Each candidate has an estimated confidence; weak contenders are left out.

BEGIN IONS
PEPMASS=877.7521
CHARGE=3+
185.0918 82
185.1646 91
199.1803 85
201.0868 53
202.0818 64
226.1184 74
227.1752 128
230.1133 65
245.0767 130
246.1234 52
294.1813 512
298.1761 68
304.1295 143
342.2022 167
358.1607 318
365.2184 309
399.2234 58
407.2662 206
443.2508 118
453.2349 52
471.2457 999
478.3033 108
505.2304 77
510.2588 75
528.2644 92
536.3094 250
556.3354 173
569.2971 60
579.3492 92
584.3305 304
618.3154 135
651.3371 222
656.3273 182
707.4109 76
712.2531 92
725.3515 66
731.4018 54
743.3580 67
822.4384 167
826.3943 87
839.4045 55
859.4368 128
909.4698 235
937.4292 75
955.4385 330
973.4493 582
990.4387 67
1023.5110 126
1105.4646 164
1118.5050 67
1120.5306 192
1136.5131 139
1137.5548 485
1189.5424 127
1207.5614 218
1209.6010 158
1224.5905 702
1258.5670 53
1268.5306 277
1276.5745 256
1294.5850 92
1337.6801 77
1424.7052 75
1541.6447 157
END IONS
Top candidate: SPLTEQSTEYASISNNSDQTIAFK, probability 0.99
Modifications: none
Chemical formula: C112H175N29O44
Monoisotopic mass: 2630.2348 Da
Precursor mass error: -0.1 ppm
Cleavages seen: 20 of 23
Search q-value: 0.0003
Protein's organism: Saccharomyces cerevisiae
Annotated peaks:
mz,ion
185.0918,b2
202.0818,internal SN
230.1133,internal QT
294.1813,y2
298.1761,b3
365.2184,y3
399.2234,b4
478.3033,y4
510.2588,b5-H2O
528.2644,b5
569.2971,internal PLTEQ
579.3492,y5
656.3273,b6
707.4109,y6
725.3515,b7-H2O
743.3580,b7
822.4384,y7
826.3943,b8-H2O
909.4698,y8
955.4385,b9-H2O
973.4493,b9
1023.5110,y9
1118.5050,b10-H2O
1120.5306,y10-NH3
1136.5131,b10
1137.5548,y10
1189.5424,b11-H2O
1207.5614,b11
1224.5905,y11
1276.5745,b12-H2O
1294.5850,b12
1337.6801,y12
1424.7052,y13

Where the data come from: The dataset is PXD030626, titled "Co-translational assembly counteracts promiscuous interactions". Source species: Saccharomyces cerevisiae. Sample details: material: affinity pull-down eluate. The peptides come from proteins digested with trypsin. Analysis was carried out on Orbitrap Fusion Lumos. Charge deconvolution was applied to those fragments whose charge was readable.